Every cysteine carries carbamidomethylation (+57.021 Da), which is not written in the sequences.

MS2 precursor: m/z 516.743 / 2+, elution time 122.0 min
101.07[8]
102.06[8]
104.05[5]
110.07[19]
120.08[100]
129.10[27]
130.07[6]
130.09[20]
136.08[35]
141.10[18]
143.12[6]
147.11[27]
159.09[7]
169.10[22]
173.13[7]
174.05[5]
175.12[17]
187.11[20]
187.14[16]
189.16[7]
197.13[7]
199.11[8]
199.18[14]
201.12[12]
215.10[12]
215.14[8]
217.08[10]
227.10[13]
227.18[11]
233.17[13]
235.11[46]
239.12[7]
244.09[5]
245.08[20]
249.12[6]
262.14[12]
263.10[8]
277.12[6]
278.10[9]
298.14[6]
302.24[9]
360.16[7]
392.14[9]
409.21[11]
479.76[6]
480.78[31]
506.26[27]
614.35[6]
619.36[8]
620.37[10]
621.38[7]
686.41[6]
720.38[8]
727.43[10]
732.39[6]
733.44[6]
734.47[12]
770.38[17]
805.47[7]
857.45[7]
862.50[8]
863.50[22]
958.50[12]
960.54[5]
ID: DFGSFANFK, probability 0.80
Neutral mass: 1031.471 Da
Assignments: 120.08: Imm-F, 129.10: y1-H2O, 130.09: y1-NH3, 147.11: y1, 235.11: a2, 263.10: b2, 770.38: y7
Probable co-eluting peptide: VDEFVTHTLPFDK [z=3] - 215.10: b2, 262.14: y2, 409.21: y3, 506.26: y4, 857.45: y7, 958.50: y8

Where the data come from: Sample conditions: organism: Gallus gallus; fraction: high-pH fraction 7. Peptides were produced with trypsin as the protease. The mass spectrometer used was Q Exactive, with HCD as the fragmentation method.